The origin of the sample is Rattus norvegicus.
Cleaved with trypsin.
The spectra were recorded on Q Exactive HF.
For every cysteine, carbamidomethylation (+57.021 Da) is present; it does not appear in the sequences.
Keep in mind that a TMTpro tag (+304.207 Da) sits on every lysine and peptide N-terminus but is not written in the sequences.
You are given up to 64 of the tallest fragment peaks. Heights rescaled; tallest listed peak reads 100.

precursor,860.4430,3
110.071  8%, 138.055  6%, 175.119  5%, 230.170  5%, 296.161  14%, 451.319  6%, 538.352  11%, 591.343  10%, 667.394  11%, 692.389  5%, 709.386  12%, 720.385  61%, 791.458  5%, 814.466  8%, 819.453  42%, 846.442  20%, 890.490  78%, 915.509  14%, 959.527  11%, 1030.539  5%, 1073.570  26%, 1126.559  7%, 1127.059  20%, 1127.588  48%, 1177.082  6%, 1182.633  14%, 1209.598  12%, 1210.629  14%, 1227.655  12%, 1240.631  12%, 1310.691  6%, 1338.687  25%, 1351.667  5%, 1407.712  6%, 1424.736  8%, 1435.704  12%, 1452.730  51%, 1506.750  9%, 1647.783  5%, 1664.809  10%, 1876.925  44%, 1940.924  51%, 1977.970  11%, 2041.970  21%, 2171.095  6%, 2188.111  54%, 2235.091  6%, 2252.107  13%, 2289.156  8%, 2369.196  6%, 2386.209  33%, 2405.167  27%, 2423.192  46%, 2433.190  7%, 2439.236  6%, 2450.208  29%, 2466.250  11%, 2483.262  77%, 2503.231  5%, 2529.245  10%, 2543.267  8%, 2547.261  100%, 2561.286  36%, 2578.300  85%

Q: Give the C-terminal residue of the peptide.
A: K, lysine.

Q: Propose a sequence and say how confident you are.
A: QFEHLNHQNPDTFESK - very strong

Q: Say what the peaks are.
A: y1+ = 451.32; y2+ = 538.35; y3+ = 667.39; y4+ = 814.47; y5+ = 915.51; y6+ = 1030.54; y7+ = 1127.59; y10+ = 1506.75; b3+ = 709.39; b4+ = 846.44; b5+ = 959.53; b6+ = 1073.57; b7+ = 1210.63; b8+ = 1338.69; b9+ = 1452.73; b11+ = 1664.81; b14+ = 2041.97; b9-NH3+ = 1435.70; b11-NH3+ = 1647.78; a7+ = 1182.63; a8+ = 1310.69; a9+ = 1424.74; imm(H) = 110.07

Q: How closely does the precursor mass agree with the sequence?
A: The m/z calculates to 860.4427, so the error is +0.4 ppm.

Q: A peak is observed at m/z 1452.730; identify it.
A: The annotation at m/z 1452.730 is b9+, which stands for the first 9 residues (QFEHLNHQN), charge 1+.

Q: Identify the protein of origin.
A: Nucleobindin-2 (Nucb2, Q9JI85), residues 138 to 153.